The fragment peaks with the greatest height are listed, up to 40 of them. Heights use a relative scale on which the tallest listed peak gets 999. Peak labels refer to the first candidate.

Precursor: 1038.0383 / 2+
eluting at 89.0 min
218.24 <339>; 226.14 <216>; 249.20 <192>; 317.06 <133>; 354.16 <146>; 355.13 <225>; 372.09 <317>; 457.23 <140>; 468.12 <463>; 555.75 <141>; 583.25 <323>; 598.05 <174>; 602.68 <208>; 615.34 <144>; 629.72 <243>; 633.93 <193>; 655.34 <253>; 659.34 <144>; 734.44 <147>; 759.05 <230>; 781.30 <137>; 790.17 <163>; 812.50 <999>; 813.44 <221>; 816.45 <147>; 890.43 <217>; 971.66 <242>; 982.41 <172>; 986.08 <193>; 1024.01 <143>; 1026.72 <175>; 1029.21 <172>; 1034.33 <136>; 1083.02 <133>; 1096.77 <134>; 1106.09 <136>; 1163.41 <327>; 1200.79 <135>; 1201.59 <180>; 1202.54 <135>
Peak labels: 218.24: y2 +AK; 317.06: y3 +V; 812.50: y8; 1200.79: y12; 372.09: b3 +QNE; 226.14: b2-NH3; 354.16: b3-H2O; 355.13: b3-NH3; 468.12: b4-NH3; 583.25: b5-NH3; 457.23: a4; 1029.21: p-H2O 2+; 813.44: y8 13C
Peptide: QNEIDFQTSTVPLGDLVAK
Reliability: highly likely
Error: +1.8 ppm
Intensity explained: 44%
Bonds covered: 5 of 18
From protein: Beta-lactamase (Mchl_4865, B7KSG2)
Position in protein: 156-174
Protein's organism: Methylorubrum extorquens
Measured neutral mass: 2074.062 Da
Order not shown by the fragments: Q1-E3, I4-Q7, T8-V11, P12-L16, A18-K19

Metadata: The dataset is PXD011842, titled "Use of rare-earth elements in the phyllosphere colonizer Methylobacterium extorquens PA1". Sampled organism(s): Methylorubrum extorquens PA1. Conditions of this sample: strain: PA1; material: bacterial cells. Proteins were digested with trypsin. Which instrument and fragmentation? Orbitrap Fusion and HCD. MS2 resolution: low (0.5 m/z tolerance).